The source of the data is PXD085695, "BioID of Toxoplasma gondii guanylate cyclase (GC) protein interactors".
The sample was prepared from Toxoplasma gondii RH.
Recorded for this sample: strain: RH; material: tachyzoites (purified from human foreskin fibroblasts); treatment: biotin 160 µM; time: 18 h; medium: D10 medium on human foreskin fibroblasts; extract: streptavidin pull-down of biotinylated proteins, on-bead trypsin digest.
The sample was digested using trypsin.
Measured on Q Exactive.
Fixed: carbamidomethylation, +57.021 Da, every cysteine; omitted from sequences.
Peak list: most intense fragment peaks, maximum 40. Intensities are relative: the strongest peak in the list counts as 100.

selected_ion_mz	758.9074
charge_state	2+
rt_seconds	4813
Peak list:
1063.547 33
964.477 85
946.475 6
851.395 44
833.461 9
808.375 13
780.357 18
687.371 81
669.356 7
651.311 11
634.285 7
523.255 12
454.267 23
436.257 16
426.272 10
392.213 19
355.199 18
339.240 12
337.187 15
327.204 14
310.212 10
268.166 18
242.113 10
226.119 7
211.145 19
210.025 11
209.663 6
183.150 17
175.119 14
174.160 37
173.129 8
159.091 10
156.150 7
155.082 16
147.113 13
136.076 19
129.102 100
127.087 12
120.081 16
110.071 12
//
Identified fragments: 147.11 [y1 +K]; 392.21 [y4 +SGT]; 523.26 [y5 +M]; 651.31 [y6 +Q]; 780.36 [y7 +E]; 851.40 [y8 +A]; 964.48 [y9 +L]; 1063.55 [y10 +V]; 454.27 [b5]; 129.10 [y1-H2O]; 634.29 [y6-NH3]; 946.48 [y9-H2O]; 226.12 [b3-H2O]; 436.26 [b5-H2O]; 426.27 [a5]; 242.11 [SGP internal]; 268.17 [GPL internal]; 310.21 [PLV internal]; 355.20 [SGPL internal]
Proposed peptide: VSGPLVLAEQMSGTK
Match probability: 99%
PTMs: none | Calculated mass: 1515.7967 Da | Explained intensity: 56% | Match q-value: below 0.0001 | Measured neutral mass: 1515.800 Da